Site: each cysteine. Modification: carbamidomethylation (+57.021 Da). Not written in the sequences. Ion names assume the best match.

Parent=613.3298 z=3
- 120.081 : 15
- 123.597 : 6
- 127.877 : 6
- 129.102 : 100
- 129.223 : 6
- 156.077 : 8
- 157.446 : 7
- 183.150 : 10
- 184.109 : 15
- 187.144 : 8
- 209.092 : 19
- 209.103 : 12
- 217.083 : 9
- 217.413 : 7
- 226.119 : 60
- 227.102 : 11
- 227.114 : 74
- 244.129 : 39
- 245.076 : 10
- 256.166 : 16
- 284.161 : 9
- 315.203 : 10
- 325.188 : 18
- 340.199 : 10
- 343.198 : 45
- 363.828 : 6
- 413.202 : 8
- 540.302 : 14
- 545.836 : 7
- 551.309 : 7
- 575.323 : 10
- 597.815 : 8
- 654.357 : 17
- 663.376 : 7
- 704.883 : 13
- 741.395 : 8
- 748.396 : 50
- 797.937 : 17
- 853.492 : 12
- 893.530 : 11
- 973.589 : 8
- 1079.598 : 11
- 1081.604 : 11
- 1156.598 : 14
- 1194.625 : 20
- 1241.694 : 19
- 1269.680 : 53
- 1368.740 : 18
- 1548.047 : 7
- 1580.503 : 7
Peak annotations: y2-H2O = 209.103; b2-H2O = 226.119; b2-NH3 = 227.102; y2 = 227.114; b2 = 244.129; int. LAA = 256.166; a3 = 315.203; b3-H2O = 325.188; y3 = 340.199; b3 = 343.198; b4-NH3 = 413.202; y11²⁺ = 540.302; y12²⁺ = 597.815; y13²⁺ = 654.357; y14²⁺ = 704.883; y15²⁺ = 748.396; y16²⁺ = 797.937; y9 = 893.530; y11 = 1079.598; y12 = 1194.625
ID: DKVSTLDGEAARLAAIHA
Posterior probability: 99%
Mods: none; Chemical formula: C78H132N24O27; Error: -1.0 ppm; Protein match: Spectrin alpha chain isoform X1 (LOC113494614, A0A7E5VKL6); Location: 313-330

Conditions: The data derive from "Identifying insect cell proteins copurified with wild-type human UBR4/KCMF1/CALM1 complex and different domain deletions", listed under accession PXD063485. Sample origin: Trichoplusia ni. Conditions of this sample: strain: High Five cells; material: purified recombinant human UBR4/KCMF1/CALM1 complex with copurified insect proteins; extract: HisTrap affinity and size-exclusion purification. Cleaved with Asp-N. Spectra were acquired by HCD fragmentation; the instrument was Orbitrap Exploris 480.